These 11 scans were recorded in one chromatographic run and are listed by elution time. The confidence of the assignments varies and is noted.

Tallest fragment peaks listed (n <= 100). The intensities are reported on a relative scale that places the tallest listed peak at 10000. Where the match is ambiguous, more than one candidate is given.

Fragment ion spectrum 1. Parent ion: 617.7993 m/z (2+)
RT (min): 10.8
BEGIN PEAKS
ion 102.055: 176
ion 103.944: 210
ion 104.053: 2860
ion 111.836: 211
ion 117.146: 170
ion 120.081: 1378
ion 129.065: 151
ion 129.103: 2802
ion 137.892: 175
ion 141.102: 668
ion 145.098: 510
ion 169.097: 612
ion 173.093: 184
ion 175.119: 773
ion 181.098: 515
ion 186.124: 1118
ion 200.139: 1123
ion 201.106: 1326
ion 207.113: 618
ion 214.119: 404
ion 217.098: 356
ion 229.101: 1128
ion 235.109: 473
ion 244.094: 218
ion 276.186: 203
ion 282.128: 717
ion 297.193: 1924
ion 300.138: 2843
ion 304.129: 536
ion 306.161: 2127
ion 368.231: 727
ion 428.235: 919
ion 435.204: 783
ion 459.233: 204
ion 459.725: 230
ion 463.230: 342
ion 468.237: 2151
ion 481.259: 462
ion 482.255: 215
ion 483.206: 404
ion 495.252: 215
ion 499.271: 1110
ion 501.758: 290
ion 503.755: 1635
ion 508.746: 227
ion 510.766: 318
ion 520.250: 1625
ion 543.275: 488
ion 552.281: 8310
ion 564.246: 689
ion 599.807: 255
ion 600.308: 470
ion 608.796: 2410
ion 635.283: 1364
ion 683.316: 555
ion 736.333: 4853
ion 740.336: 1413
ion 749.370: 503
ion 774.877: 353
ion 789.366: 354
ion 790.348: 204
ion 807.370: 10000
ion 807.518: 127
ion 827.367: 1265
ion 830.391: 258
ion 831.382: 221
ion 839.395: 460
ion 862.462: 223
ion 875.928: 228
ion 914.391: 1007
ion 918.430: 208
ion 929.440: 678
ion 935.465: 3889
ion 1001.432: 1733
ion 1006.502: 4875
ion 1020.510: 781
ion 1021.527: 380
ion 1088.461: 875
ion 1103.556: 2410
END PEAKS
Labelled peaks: no ion series assigned
Peptide call: no reliable match

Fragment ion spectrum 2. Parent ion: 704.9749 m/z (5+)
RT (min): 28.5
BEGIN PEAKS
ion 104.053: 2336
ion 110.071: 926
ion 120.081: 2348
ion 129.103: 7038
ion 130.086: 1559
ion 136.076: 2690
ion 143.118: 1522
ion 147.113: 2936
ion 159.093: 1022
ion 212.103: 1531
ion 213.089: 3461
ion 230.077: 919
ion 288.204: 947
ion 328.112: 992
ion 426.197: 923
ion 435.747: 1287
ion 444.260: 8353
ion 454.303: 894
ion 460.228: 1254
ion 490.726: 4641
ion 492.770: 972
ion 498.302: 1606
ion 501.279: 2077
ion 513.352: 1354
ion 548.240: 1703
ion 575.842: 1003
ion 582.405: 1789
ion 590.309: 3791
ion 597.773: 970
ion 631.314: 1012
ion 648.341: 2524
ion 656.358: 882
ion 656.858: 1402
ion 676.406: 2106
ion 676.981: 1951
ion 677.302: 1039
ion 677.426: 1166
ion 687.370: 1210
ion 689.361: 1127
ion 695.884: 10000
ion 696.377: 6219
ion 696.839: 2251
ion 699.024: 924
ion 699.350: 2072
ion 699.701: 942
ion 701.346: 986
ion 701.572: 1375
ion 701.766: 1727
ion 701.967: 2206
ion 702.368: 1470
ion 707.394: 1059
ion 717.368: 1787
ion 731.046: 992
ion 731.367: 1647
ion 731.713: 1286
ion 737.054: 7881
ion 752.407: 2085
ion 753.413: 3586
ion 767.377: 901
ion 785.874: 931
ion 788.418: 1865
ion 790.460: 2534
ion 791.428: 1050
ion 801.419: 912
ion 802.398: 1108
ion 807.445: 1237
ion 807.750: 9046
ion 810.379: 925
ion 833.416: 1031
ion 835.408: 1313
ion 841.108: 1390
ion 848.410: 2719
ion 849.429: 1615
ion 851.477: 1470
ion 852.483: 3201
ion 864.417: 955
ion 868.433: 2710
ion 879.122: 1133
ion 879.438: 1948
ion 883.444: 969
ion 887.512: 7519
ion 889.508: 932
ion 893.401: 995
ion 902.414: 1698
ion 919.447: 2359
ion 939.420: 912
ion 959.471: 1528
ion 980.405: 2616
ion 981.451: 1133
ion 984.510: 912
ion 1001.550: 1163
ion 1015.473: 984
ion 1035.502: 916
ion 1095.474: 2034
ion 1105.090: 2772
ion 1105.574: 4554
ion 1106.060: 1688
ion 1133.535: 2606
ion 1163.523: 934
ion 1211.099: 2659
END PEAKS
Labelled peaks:
104.053,M immonium
120.081,F immonium
129.103,y1-H2O
130.086,y1-NH3
136.076,Y immonium
147.113,y1
328.112,int DPD
426.197,int PDVN
435.747,y7-NH3++
444.260,y7++
492.770,y8-NH3++
501.279,y8++
513.352,y4
582.405,b5
648.341,y11-NH3++
656.858,y11++
676.406,y5
701.572,prec-NH3^5
701.766,prec-NH3^5 isotope
701.967,prec-NH3^5 2nd isotope
737.054,b19+++
788.418,b13++
790.460,y6
807.750,b21+++
852.483,b14++
887.512,y7
984.510,y8-NH3
1001.550,y8
1105.090,b19++
1211.099,b21++
Peptide call: AR(me)VLKPLDTFEQYKGMTTDPDVNPNYIRPK
How sure: 15%
Runners-up: ARVLK(me)PLDTFEQYKGMTTDPDVNPNYIRPK, probability 15%

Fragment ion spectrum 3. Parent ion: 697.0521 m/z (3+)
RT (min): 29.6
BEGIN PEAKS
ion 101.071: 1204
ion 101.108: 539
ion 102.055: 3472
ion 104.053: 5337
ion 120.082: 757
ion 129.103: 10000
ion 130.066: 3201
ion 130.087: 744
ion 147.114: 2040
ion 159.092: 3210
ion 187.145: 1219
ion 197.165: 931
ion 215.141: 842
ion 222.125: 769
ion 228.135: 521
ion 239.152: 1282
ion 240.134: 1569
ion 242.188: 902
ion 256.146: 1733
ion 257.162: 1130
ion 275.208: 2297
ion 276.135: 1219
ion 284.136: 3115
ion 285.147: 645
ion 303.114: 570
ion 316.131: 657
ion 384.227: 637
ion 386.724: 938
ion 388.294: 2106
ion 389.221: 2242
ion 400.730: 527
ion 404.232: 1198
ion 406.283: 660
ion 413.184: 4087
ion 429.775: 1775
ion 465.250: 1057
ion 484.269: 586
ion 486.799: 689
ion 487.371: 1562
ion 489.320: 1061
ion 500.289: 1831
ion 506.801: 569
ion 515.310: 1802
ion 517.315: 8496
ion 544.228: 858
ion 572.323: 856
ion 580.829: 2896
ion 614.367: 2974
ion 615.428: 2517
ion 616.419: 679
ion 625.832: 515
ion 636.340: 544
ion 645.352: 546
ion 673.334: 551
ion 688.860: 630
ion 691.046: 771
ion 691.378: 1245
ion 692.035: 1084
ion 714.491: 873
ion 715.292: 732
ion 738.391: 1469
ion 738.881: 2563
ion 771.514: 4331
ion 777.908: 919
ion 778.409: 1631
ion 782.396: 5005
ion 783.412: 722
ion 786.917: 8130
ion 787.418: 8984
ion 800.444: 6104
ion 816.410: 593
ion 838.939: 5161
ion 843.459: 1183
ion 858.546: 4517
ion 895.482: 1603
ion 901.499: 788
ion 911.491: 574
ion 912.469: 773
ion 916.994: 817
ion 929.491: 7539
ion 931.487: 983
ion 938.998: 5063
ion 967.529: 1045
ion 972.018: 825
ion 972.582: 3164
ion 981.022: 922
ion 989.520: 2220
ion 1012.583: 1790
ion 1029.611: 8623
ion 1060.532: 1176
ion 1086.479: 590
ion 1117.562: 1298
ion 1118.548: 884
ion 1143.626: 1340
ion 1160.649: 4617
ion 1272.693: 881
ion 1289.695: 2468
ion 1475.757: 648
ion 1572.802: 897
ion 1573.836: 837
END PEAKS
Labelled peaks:
101.071,Q immonium
101.108,a1
102.055,E immonium
104.053,M immonium
120.082,F immonium
129.103,y1-H2O
130.087,y1-NH3
147.114,y1
159.092,W immonium
228.135,int VQ
239.152,b2-H2O
240.134,b2-NH3
242.188,int LK
257.162,b2
275.208,y2
276.135,int QF
303.114,int MGN
316.131,int WE
384.227,int GVQV
388.294,y3
389.221,int QFL
400.730,b6++
404.232,b3
413.184,int PWE
429.775,y8++
465.250,b7++
486.799,y9++
489.320,a4
500.289,b4-NH3
506.801,y10-NH3++
515.310,y10++
517.315,b4
544.228,int PWEM
572.323,y11-NH3++
580.829,y11++
614.367,b5
615.428,y5
636.340,y12-H2O++
645.352,y12++
691.046,prec-H2O+++
691.378,prec-NH3+++
714.491,y6
715.292,int PWEMGN
738.391,y13++
771.514,y7
777.908,y14-H2O++
778.409,y14-NH3++
786.917,y14++
787.418,y14++ isotope
800.444,b6
843.459,y15++
858.546,y8
901.499,a7
911.491,b7-H2O
912.469,b7-NH3
916.994,y16++
929.491,b7
972.018,b17++
972.582,y9
981.022,y17++
1012.583,y10-NH3
1029.611,y10
1060.532,b8
1117.562,b9
1143.626,y11-NH3
1160.649,y11
1289.695,y12
Peptide call: KQFLPWEMGNSGVQVLKK
How sure: 75%

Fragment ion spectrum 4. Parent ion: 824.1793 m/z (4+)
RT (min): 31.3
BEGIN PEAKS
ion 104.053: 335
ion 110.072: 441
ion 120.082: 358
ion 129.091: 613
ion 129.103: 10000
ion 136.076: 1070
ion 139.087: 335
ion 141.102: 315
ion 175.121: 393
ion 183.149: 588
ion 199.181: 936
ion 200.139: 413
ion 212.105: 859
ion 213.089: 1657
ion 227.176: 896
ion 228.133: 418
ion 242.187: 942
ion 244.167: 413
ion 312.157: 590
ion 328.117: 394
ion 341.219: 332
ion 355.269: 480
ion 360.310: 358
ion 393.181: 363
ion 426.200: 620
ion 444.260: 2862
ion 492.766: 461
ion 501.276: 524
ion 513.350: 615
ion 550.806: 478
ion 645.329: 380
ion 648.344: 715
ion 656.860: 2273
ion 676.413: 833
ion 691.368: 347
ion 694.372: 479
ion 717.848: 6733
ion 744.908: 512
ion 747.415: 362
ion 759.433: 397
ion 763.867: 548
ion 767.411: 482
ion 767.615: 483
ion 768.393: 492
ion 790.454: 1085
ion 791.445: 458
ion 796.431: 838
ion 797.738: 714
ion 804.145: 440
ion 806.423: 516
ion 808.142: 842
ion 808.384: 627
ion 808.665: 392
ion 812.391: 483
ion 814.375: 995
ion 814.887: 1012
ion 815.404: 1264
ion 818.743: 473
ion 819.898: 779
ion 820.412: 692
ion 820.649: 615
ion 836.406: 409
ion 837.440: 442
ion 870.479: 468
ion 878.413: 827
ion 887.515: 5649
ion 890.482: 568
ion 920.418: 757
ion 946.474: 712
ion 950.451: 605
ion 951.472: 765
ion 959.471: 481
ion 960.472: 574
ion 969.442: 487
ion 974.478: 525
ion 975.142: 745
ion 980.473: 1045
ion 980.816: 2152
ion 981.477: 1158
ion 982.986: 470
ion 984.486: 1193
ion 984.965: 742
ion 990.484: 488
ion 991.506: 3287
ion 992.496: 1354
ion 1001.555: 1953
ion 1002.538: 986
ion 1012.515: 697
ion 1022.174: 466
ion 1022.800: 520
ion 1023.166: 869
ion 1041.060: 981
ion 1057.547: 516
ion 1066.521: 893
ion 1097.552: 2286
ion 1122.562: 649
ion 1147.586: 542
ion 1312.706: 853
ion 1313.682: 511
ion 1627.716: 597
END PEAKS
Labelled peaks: no ion series assigned
Peptide call: no confident match

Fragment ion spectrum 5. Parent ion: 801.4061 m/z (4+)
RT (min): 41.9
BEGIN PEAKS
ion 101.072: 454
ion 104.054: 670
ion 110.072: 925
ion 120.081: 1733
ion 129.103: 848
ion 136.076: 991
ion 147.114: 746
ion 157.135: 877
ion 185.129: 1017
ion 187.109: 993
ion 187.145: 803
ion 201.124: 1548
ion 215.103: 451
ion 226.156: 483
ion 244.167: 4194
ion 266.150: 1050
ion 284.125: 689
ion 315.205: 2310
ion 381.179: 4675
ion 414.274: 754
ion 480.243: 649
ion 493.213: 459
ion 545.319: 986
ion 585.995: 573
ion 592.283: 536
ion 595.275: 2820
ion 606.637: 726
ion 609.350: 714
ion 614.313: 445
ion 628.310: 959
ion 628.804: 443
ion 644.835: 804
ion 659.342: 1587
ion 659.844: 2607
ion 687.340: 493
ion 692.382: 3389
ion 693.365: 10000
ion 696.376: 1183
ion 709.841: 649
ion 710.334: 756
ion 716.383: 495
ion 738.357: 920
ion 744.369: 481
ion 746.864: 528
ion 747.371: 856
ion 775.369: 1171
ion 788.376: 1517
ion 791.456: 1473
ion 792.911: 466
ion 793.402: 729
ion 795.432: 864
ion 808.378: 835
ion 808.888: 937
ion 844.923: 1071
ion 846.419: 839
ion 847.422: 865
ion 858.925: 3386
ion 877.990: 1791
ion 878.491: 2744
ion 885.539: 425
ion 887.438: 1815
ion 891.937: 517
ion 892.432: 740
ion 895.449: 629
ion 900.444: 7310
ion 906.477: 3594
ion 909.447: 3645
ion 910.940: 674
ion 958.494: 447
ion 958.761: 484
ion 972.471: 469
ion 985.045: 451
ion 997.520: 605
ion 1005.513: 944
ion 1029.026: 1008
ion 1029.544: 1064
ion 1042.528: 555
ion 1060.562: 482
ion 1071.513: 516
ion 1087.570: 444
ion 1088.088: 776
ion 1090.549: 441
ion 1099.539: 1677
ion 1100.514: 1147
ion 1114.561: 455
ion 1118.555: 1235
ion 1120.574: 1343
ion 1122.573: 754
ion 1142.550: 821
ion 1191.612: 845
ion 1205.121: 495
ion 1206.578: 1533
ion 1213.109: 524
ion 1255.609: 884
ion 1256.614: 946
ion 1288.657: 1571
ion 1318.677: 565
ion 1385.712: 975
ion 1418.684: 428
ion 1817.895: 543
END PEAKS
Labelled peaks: no ion series assigned
Peptide call: no reliable match

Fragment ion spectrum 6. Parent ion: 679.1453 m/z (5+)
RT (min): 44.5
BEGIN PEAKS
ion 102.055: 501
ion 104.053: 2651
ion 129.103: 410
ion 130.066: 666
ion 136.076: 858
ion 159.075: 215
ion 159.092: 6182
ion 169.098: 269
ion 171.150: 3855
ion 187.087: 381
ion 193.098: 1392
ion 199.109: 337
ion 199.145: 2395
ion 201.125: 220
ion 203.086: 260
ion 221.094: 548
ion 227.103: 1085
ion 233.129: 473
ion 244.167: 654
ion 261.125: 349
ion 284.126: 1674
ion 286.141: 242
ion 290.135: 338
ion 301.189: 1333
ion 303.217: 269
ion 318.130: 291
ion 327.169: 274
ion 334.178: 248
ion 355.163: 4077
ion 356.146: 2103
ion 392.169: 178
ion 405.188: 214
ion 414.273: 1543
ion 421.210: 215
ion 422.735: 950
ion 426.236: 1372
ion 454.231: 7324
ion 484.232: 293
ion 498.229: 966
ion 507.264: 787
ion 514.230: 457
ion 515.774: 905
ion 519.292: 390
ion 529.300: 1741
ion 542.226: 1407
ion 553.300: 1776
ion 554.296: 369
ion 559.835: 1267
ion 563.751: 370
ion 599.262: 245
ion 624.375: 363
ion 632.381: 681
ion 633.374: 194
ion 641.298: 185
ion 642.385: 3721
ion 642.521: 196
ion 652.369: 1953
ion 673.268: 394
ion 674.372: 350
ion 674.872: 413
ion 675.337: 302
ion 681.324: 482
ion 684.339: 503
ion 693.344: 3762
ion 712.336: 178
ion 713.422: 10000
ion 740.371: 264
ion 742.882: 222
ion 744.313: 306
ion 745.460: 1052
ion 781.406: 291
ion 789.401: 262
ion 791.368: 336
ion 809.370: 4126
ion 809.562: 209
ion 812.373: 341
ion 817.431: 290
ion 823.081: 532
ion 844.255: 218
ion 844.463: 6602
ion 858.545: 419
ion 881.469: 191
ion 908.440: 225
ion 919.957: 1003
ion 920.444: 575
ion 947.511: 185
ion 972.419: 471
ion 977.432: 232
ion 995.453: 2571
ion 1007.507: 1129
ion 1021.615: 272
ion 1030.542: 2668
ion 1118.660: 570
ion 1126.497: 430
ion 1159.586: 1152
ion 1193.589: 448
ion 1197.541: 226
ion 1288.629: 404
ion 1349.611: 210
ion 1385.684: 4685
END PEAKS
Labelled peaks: no ion series assigned
Peptide call: no peptide assigned

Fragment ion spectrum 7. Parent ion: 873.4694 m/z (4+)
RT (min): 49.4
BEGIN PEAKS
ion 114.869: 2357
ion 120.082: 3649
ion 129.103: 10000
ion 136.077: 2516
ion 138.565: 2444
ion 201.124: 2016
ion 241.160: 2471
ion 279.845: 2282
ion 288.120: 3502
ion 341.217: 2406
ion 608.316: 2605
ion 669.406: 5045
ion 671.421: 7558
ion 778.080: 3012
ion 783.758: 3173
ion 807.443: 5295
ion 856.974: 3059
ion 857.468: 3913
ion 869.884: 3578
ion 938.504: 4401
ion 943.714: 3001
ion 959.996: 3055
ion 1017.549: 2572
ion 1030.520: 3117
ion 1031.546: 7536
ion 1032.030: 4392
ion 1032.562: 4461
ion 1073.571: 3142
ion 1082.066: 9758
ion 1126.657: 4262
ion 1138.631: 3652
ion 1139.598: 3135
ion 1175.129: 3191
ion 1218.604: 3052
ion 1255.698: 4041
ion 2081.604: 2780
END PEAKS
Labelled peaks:
120.082,F immonium
136.077,Y immonium
201.124,int VT
288.120,int TGE
341.217,int AGIV
608.316,b12++
671.421,y6
807.443,y15++
856.974,y16++
857.468,y16++ isotope
938.504,y17++
1031.546,y19++
1082.066,y20++
1126.657,y11
1218.604,b23++
1255.698,y12
Peptide call: VKALPD(me)GMGFNALTGEYVNMIEAGIVDPAKVTR
How sure: 30%
Runners-up: VK(me)ALPDGMGFNALTGEYVNMIEAGIVDPAKVTR, probability 10%

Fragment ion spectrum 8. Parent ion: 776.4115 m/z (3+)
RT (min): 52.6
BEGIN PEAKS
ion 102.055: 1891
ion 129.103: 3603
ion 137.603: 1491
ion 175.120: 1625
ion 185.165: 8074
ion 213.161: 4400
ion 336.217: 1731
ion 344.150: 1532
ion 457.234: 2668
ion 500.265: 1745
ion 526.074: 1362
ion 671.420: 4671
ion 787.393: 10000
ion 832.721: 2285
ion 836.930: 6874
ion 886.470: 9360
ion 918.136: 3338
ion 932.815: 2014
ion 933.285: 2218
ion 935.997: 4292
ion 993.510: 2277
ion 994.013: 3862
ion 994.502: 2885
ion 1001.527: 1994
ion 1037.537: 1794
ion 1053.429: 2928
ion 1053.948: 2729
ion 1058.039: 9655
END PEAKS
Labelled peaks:
102.055,E immonium
175.120,y1
185.165,a2
213.161,b2
457.234,b4
500.265,y8++
787.393,y14++
836.930,y15++
886.470,y16++
935.997,y17++
993.510,y18++
994.013,y18++ isotope
1058.039,y19++
Peptide call: LVEDVVVGAMTAE(me)SALSYFRR
How sure: 25%
Runners-up: LVEDVVVGAMTAESALSYFR(me)R, probability 10%

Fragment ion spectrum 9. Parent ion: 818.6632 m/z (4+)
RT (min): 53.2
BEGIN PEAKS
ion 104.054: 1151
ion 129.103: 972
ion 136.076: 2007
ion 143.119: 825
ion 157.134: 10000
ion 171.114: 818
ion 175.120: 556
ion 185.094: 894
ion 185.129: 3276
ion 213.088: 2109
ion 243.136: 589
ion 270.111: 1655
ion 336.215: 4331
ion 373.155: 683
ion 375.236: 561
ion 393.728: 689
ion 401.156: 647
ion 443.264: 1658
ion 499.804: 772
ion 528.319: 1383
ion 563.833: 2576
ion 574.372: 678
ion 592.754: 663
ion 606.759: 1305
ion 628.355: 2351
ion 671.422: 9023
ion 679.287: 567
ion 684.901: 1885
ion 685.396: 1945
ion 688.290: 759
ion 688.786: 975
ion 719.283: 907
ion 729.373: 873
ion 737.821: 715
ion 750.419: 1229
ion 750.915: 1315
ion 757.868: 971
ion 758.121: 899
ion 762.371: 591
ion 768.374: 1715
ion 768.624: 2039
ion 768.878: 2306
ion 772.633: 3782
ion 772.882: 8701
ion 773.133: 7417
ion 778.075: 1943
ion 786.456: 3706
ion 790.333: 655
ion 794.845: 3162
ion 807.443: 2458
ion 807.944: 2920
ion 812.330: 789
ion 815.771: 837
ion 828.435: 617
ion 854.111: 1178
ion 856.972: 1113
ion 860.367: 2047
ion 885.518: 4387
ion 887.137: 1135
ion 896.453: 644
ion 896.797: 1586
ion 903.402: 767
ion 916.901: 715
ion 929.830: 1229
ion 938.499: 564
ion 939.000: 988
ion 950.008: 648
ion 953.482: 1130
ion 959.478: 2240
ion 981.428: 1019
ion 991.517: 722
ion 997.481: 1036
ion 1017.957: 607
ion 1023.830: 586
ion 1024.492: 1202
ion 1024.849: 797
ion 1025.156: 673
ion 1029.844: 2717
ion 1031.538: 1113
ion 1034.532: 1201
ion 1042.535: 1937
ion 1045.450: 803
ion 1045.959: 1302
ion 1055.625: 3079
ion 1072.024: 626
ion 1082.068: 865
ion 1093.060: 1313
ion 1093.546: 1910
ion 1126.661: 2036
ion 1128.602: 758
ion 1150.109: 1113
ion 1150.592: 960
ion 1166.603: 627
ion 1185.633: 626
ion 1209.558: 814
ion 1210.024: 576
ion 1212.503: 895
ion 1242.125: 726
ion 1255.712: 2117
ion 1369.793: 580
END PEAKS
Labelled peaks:
104.054,M immonium
136.076,Y immonium
143.119,int GI-CO
157.134,a2
171.114,int GI
175.120,y1
185.094,int PD-CO
185.129,b2
213.088,int PD
243.136,int IE
270.111,int PDG
336.215,y6++
375.236,y3
393.728,y7++
443.264,y8++
499.804,y9++
528.319,y10++
563.833,y11++
574.372,y5
628.355,y12++
671.422,y6
684.901,y13++
750.419,y14++
750.915,y14++ isotope
772.633,y29++++
772.882,y29++++ isotope
773.133,y29++++ 2nd isotope
786.456,y7
807.443,y15++
807.944,y15++ isotope
828.435,y23+++
856.972,y16++
885.518,y8
896.453,y25+++
903.402,b9
938.499,y17++
939.000,y17++ isotope
997.481,y28+++
1029.844,y29+++
1042.535,y19++
1055.625,y10
1093.060,y20++
1126.661,y11
1242.125,y23++
1255.712,y12
Peptide call: ALPDGMGFNALTGEYVNMIEAGIVDPAKVTR with a sodium ion in place of a proton (+21.982 Da); the site is not settled
How sure: 90%
Protein: Chaperonin GroEL (groEL, A0A1M6E6S5)

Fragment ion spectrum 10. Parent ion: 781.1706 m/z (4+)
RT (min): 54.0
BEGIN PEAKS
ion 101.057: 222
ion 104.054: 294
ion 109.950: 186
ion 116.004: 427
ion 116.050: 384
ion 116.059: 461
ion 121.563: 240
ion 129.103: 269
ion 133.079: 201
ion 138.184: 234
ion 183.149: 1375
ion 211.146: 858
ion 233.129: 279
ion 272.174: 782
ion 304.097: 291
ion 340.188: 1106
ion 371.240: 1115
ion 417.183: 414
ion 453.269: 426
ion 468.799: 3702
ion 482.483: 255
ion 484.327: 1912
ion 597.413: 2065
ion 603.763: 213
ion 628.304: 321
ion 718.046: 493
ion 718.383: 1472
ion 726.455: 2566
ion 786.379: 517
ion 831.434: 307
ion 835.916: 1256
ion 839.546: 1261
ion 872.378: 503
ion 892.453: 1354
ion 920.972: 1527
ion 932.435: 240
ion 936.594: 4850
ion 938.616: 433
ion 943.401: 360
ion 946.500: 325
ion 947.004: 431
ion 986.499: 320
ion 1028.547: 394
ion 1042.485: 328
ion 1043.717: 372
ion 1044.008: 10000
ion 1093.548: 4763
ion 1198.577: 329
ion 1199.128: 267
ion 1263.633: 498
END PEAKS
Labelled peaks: no ion series assigned
Peptide call: no confident match

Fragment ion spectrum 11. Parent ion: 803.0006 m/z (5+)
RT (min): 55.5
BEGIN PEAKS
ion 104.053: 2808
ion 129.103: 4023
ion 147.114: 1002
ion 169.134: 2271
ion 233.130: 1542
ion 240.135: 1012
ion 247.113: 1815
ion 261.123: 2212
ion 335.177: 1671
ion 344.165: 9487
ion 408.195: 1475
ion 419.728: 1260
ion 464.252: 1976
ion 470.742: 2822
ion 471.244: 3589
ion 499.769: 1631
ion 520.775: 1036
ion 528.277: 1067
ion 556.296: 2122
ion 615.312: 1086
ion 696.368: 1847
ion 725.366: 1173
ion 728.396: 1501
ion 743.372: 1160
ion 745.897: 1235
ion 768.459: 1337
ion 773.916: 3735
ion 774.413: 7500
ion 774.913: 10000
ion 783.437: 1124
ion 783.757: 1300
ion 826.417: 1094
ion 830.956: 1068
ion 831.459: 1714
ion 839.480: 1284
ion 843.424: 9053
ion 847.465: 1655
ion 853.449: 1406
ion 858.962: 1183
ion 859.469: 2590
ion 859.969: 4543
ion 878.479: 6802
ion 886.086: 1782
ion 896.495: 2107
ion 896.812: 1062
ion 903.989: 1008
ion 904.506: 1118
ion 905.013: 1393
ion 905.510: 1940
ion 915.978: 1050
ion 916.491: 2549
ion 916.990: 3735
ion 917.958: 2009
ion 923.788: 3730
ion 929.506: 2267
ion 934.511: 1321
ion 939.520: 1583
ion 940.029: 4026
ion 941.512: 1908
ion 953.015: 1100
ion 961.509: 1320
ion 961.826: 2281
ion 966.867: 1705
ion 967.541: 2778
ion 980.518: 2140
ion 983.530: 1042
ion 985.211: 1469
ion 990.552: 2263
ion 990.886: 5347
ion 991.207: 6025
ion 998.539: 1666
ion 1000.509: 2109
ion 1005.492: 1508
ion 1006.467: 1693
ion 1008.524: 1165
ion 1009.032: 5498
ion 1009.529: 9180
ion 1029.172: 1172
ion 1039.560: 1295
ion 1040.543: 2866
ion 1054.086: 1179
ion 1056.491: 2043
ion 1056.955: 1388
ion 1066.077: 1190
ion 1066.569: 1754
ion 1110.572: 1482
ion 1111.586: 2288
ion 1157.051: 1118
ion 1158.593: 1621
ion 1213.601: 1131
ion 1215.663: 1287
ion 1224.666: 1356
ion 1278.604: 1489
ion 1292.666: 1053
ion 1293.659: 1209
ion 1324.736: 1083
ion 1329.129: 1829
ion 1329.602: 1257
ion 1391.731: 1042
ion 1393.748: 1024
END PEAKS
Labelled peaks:
104.053,M immonium
247.113,y2
344.165,y3
725.366,b8-H2O
743.372,b8
886.086,y25+++
923.788,y26+++
980.518,b11-H2O
998.539,b11
1111.586,b12-H2O
1215.663,b24-NH3++
1224.666,b13-H2O
Peptide call: SALQNAASIAAMILTTETLVAEKPEKEKDTGMGGGMPPM with a sodium ion in place of a proton (+21.982 Da); the site is not settled
How sure: 40%

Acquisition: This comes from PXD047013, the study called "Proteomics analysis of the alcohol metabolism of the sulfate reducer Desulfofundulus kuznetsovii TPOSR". In terms of species, the sample is from Desulfofundulus sp. TPOSR. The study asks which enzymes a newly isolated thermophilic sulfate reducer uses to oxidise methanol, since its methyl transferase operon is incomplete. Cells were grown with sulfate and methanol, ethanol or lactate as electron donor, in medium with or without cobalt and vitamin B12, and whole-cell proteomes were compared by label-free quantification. Recorded for this sample: strain: TPOSR (DSM 110707); genome: GCF_011393055.1; material: cells; treatment: lactate (20 mM) as electron donor; time: mid-exponential phase. Proteolysis was carried out with trypsin. Instrument: Orbitrap Exploris 480 (fragmentation by HCD).